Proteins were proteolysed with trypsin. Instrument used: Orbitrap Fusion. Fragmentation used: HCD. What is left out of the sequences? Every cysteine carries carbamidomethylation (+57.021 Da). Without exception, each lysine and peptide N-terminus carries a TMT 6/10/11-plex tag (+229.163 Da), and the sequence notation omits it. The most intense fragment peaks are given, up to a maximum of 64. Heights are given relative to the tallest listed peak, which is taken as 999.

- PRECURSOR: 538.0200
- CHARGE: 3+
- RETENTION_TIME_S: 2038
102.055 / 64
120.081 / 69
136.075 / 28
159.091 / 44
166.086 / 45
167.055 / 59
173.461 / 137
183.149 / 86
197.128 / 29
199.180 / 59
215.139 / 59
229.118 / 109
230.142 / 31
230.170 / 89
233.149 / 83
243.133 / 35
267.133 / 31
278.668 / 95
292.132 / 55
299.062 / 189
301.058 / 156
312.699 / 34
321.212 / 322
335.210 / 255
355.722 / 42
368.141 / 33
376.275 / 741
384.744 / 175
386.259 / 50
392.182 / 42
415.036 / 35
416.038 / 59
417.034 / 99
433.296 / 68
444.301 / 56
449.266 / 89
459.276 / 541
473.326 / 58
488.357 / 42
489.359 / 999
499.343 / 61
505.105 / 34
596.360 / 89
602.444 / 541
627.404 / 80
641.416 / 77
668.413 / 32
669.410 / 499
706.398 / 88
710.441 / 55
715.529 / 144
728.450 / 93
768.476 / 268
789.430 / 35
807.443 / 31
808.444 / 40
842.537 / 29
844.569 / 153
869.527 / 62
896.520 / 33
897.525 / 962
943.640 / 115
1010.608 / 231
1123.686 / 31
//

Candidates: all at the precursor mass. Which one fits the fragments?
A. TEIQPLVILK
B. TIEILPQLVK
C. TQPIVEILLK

C; TQPIVEILLK.

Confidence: 99%
Fragment matches: y1 = 376.275 | y2 = 489.359 | y3 = 602.444 | y4 = 715.529 | y5 = 844.569 | y6 = 943.640 | y9 2+ = 641.416 | b2 = 459.276 | b4 = 669.410 | b5 = 768.476 | b6 = 897.525 | b7 = 1010.608 | b8 = 1123.686 | a6 = 869.527 | internal EI-CO = 215.139 | internal VE = 229.118 | internal EI = 243.133 | immonium E = 102.055 | tag ion = 230.170